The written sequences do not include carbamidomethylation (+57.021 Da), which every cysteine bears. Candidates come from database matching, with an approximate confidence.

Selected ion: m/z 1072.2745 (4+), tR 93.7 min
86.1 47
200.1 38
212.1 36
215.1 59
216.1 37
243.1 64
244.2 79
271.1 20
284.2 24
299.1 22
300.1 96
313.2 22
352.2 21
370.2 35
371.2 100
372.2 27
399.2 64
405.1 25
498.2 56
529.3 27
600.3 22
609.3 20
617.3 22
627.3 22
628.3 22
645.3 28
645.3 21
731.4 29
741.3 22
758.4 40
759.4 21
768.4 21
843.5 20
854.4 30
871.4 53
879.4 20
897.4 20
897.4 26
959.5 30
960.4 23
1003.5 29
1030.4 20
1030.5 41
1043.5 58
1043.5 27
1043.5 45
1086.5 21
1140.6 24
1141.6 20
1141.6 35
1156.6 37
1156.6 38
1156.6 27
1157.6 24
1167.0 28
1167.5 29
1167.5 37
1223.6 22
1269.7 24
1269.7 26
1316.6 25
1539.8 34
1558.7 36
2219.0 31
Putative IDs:
* LEITEQEALLLFGDSVM[Oxidation]VNYSSVNHERIASVIESWYK, possible
Neutral mass: 4285.069 Da
Ions assigned:
| m/z | ion |
|---|---|
| 86.1 | L/I immonium |
| 215.1 | a2 |
| 243.1 | b2 |
| 627.3 | b11^2 |
| 741.3 | y12^2 |
| 843.5 | b7 |
| 897.4 | b8-17 |
| 959.5 | y16^2 |
| 1003.5 | b18^2 or y17^2 |
| 1140.6 | b10 |
| 1141.6 | y19^2 or b20^2 |

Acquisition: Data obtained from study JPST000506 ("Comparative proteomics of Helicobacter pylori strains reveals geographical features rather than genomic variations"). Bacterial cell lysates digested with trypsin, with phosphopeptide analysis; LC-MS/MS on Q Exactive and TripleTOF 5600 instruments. Conditions of this sample: organism: Helicobacter pylori. The protease here was trypsin. Fragment masses are of low resolution, good to about 0.5 m/z.